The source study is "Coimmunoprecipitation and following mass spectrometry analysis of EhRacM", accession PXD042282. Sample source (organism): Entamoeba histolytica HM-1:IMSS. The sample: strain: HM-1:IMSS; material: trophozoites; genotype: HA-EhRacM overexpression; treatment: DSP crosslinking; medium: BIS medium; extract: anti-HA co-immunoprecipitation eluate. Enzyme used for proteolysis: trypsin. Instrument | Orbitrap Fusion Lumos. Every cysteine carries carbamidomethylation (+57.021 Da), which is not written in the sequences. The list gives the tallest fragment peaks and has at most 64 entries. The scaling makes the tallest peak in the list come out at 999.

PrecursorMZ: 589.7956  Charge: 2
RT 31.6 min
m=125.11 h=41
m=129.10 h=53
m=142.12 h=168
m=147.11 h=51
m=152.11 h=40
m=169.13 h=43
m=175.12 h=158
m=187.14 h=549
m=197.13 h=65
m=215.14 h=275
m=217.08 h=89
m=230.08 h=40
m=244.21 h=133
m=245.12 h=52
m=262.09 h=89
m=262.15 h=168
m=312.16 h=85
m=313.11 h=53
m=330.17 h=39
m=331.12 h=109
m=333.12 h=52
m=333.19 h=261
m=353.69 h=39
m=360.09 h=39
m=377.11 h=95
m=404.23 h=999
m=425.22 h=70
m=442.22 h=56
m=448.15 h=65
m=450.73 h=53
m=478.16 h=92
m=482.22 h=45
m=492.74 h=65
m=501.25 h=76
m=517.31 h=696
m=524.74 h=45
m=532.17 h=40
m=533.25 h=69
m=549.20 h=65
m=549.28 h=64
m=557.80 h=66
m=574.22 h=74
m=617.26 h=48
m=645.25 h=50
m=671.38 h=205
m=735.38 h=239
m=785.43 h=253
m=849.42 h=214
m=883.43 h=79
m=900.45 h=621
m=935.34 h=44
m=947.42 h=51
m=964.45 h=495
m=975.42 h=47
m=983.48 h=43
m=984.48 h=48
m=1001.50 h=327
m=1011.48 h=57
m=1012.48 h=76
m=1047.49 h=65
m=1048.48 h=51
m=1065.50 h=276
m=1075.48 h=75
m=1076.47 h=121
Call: ITDNM(+15.99)AIAASR
Certainty: 0.99
PTMs: oxidation on M5
Chemical formula: C47H83N15O18S
Monoisotopic mass: 1177.5761 Da
Intensity explained: 82%
Bonds covered: 9 of 10
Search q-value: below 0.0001
Observed mass: 1177.577 Da
Residues the ladder does not order: M5-A6
Fragment ions:
| m/z | ion |
|---|---|
| 175.12 | y1+ |
| 262.15 | y2+ |
| 333.19 | y3+ |
| 404.23 | y4+ |
| 517.31 | y5+ |
| 735.38 | y7+ |
| 849.42 | y8+ |
| 425.22 | y8++ |
| 964.45 | y9+ |
| 1065.50 | y10+ |
| 533.25 | y10++ |
| 215.14 | b2+ |
| 330.17 | b3+ |
| 245.12 | y2-NH3+ |
| 671.38 | y7-CH4SO+ |
| 785.43 | y8-CH4SO+ |
| 900.45 | y9-CH4SO+ |
| 947.42 | y9-NH3+ |
| 1001.50 | y10-CH4SO+ |
| 1047.49 | y10-H2O+ |
| 1048.48 | y10-NH3+ |
| 501.25 | y10-CH4SO++ |
| 524.74 | y10-NH3++ |
| 197.13 | b2-H2O+ |
| 312.16 | b3-H2O+ |
| 574.22 | b5-NH3+ |
| 645.25 | b6-NH3+ |
| 187.14 | a2+ |
| 557.80 | parent-CH4SO++ |
| 217.08 | int TD |
| 230.08 | int DN |
| 262.09 | int NM(+15.99) |
| 313.11 | int TDN-H2O |
| 331.12 | int TDN |
| 333.12 | int NM(+15.99)A |
| 377.11 | int DNM(+15.99) |
| 448.15 | int DNM(+15.99)A |
| 478.16 | int TDNM(+15.99) |